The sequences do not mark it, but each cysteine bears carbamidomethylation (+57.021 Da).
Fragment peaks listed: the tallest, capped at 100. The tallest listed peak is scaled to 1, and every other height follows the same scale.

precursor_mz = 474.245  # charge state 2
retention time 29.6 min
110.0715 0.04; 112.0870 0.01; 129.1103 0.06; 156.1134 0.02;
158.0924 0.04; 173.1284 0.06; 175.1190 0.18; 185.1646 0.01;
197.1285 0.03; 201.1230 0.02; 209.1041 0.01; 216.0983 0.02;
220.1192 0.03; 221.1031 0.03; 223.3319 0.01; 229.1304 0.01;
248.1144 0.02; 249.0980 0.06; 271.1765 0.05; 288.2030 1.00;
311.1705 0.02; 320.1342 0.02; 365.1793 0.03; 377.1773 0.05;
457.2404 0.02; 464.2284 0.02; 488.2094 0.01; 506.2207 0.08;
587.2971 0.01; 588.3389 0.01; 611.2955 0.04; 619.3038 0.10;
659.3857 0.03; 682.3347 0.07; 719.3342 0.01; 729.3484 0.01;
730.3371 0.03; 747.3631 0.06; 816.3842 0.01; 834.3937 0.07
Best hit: LSQIESDR [99%]
Elemental formula: C38H66N12O16; Theoretical neutral mass: 946.4720 Da; Share of listed intensity explained: 32%; Bond coverage: 6 of 7; Neutral mass: 946.475 Da; Order taken from the database: S6-D7
Ions assigned: 175.1190 y1; 619.3038 y5; 506.2207 y4; 834.3937 y7; 747.3631 y6; 173.1284 a2; 377.1773 y3; 158.0924 y1-NH3; 365.1793 y6-H2O++; 730.3371 y6-NH3; 201.1230 b2; 311.1705 b3-H2O; 112.0870 Imm-R-NH3; 488.2094 y4-H2O; 729.3484 y6-H2O; 816.3842 y7-H2O

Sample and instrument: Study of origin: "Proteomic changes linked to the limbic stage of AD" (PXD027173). Organism(s): Homo sapiens. Sample details: material: brain tissue, entorhinal cortex; clinical group: Alzheimer's disease (Braak stage III-IV); extract: NAS-d3 chemical acetylation, unenriched peptides (global proteome and acetylome). Protease for the digest: trypsin. Instrument: Q Exactive HF; fragmentation: HCD.